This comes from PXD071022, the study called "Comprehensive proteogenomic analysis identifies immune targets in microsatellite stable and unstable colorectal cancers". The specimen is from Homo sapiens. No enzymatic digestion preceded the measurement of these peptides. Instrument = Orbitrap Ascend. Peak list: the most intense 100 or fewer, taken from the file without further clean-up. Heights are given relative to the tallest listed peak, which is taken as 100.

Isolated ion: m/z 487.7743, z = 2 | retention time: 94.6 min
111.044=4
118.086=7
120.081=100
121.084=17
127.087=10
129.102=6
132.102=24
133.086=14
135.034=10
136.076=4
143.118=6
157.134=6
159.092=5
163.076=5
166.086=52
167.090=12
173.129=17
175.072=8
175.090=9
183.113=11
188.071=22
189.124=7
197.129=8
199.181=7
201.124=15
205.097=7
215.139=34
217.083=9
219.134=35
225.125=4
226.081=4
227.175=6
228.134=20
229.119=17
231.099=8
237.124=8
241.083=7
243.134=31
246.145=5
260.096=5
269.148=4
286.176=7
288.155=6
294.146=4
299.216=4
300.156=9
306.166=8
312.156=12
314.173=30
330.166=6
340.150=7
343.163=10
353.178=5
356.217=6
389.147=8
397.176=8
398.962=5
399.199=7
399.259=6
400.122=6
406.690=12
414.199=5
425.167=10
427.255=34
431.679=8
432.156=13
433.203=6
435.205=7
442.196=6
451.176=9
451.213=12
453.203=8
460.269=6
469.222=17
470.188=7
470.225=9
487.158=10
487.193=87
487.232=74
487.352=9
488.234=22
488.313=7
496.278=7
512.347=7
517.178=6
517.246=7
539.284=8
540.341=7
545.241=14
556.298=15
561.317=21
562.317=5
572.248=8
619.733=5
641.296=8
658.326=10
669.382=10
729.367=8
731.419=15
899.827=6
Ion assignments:
132.102 y1
219.134 y2
306.166 y3
435.205 y4
243.134 b2
314.173 b3
427.255 b4
540.341 b5
669.382 b6
201.124 y2-H2O
288.155 y3-H2O
225.125 b2-H2O
215.139 a2
286.176 a3
399.259 a4
512.347 a5
312.156 internal LES-H2O
330.166 internal LES
356.217 internal LLE
Likeliest peptide: IEALLESSL
Match confidence: 99%
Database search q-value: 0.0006
From protein: G1/S-specific cyclin-D1 (CCND1, P24385)
Residues: 251-259
Neutral mass: 973.534 Da
Order not fixed by the main ion series: I1-E2